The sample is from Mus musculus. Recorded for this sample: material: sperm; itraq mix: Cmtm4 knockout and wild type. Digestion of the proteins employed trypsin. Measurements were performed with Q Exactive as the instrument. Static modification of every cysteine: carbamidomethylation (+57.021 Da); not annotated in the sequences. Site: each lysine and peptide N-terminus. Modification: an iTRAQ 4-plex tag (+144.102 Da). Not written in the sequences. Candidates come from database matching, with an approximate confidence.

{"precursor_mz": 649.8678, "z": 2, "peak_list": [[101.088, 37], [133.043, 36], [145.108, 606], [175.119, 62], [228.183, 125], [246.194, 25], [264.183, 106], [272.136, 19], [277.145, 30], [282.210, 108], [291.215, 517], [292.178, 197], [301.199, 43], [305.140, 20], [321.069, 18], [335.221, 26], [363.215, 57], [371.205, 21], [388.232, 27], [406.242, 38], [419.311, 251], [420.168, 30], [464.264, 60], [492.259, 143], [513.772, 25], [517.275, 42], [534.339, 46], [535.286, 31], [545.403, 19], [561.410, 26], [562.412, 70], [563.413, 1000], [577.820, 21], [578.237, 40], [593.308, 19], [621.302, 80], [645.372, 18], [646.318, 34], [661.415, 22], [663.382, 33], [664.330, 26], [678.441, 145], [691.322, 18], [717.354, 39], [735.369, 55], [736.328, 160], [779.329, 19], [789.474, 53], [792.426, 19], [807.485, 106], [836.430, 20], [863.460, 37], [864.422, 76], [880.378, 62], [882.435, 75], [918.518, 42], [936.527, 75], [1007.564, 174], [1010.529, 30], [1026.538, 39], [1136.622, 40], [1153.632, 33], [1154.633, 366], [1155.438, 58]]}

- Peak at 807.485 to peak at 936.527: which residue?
  The step is 129.042; glutamate (E) has residue mass 129.043 and matches it.

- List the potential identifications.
    FAEEDKK: 99%

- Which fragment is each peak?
  y2: 563.413
cleaved tag: 145.108
y1: 291.215
b1: 292.178
y6: 1007.564
b5: 736.328
y3: 678.441
b3: 492.259
a1: 264.183
y4: 807.485
b4: 621.302
y5: 936.527
a3: 464.264
b2: 363.215
y4-H2O: 789.474
y5-H2O: 918.518
internal EDK: 517.275
internal EEDK: 646.318
internal DK: 388.232
a2: 335.221
y3-NH3: 661.415
y2-H2O: 545.403
a4: 593.308